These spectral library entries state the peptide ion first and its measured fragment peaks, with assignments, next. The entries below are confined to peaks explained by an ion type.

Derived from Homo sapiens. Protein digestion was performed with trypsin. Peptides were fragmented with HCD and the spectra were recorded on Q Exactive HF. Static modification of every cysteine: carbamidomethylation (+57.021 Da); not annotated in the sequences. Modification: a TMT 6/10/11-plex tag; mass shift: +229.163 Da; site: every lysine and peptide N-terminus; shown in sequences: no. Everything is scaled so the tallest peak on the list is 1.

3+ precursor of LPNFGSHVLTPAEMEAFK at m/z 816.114
110.072|1.00 = imm H
120.081|0.15 = imm F
141.102|0.06 = PA-CO internal
169.097|0.09 = PA internal
212.103|0.04 = PN internal
230.170|0.35 = whole tag
298.140|0.10 = PAE internal
315.259|0.09 = a1
343.254|0.22 = b1
376.276|0.21 = y1
482.764|0.16 = b7-H2O++
491.769|0.30 = b7++
523.344|0.17 = y2
541.304|0.07 = b8++
554.350|0.13 = b3
594.382|0.19 = y3
640.284|0.04 = PNFGSH internal
673.424|0.03 = a4
701.419|0.07 = b4
723.424|0.10 = y4
758.440|0.19 = b5
827.461|0.22 = b6-H2O
845.472|0.59 = b6
854.464|0.09 = y5
982.532|0.07 = b7
983.510|0.04 = y6
1054.545|0.04 = y7
1151.598|0.15 = y8
Match probability: 99%

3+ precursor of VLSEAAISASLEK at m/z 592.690
159.076|0.06 = SA internal
173.129|0.13 = LS-CO internal
183.113|0.08 = LS-H2O internal
201.123|0.07 = LS internal
230.170|0.40 = whole tag
301.244|0.07 = a1
329.238|0.18 = b1
376.275|0.52 = y1
442.323|0.15 = b2
487.308|0.10 = y2-H2O
505.318|0.64 = y2
511.344|0.06 = b3-H2O
529.355|0.13 = b3
618.402|0.18 = y3
630.402|0.09 = a4
640.387|0.07 = b4-H2O
658.397|0.76 = b4
701.440|0.09 = a5
705.434|0.26 = y4
729.434|1.00 = b5
772.477|0.08 = a6
776.472|0.08 = y5
782.461|0.03 = b6-H2O
800.471|0.85 = b6
863.503|0.13 = y6
913.556|0.07 = b7
982.577|0.04 = b8-H2O
Match probability: 99%

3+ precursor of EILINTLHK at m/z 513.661
110.072|0.90 = imm H
228.134|0.05 = IN internal
230.170|1.00 = whole tag
251.150|0.06 = LH internal
257.171|0.29 = y2++
331.217|0.08 = a1
359.212|0.36 = b1
376.276|0.83 = y1
444.302|0.10 = a2
472.297|0.61 = b2
495.326|0.08 = y2-H2O
557.386|0.07 = a3
585.381|0.85 = b3
626.419|0.09 = y3
698.465|0.37 = b4
812.508|0.26 = b5
895.544|0.06 = b6-H2O
913.555|0.05 = b6
Match probability: 99%